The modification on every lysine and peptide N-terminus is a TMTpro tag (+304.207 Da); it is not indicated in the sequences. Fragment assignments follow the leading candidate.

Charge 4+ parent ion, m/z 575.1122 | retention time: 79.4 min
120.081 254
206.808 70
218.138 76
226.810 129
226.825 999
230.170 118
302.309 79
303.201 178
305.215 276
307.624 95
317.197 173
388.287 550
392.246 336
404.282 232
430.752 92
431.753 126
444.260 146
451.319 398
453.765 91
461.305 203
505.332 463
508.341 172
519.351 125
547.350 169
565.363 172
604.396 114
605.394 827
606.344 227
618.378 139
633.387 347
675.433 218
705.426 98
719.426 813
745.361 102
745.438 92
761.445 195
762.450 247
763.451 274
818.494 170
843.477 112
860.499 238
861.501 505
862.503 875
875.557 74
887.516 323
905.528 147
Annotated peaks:
451.319,y1 +K
508.341,y2 +G
605.394,y3 +P
303.201,y3^2
519.351,y4^2 +K
404.282,b1 +V
604.396,b3 +LS
719.426,b4 +D
818.494,b5 +V
905.528,b6 +S
887.516,b6-H2O
675.433,internal ELK
305.215,tag ion
Match: VLSDVSLELKPGK [99%]
Formula: C86[13C]21H184N18[15N]6O29; Error: +0.4 ppm; Cleavages seen: 9 of 12; Stretches of unproven order: L2-S3, L7-L9
Likely co-fragmented peptide: SIQQVPFITLNR, 3+, precursor 574.01. Ions: b2 505.332, b3 633.387, b4 761.445, y6 763.451, y7 860.499

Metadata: The digesting enzyme was trypsin. Data acquired on Orbitrap Fusion Lumos.